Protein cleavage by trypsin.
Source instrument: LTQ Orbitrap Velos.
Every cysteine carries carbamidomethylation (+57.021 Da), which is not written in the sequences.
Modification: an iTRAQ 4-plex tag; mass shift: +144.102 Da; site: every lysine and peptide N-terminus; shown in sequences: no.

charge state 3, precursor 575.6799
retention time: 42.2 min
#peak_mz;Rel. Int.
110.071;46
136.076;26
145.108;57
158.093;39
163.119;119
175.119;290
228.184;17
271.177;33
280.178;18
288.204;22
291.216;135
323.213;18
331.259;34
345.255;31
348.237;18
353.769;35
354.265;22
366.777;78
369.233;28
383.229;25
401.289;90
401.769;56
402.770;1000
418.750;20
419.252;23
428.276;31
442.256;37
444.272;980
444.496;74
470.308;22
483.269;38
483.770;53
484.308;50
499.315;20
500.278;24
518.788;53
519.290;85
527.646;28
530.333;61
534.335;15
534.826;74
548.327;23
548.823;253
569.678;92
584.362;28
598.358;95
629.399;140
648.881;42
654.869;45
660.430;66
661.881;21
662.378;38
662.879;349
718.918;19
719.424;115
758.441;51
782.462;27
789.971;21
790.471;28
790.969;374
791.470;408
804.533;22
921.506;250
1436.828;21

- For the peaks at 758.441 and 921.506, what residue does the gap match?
  Subtraction gives 163.065, which matches the residue mass of tyrosine (Y) (163.063).

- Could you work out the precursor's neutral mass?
  From (m/z − 1.00728) × 3 we get 1724.018 Da.

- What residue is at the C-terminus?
  R (arginine).

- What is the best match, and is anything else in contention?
  1. KKDYEVELLR - 99%

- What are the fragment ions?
    175.12 y1
  288.20 y2
  401.29 y3
  530.33 y4
  629.40 y5
  758.44 y6
  921.51 y7
  654.87 y9²⁺
  345.26 b2²⁺
  804.53 b3
  402.77 b3²⁺
  548.82 b5²⁺
  598.36 b6²⁺
  662.88 b7²⁺
  719.42 b8²⁺
  158.09 y1-NH3
  271.18 y2-NH3
  569.68 parent-H2O³⁺
  136.08 immonium Y
  145.11 whole tag

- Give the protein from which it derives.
  Nucleolar transcription factor 1 (UBTF, P17480), residues 351 to 360.

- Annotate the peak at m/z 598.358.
  What appears at m/z 598.358 is b6²⁺, namely the first 6 residues (KKDYEV), charge 2+.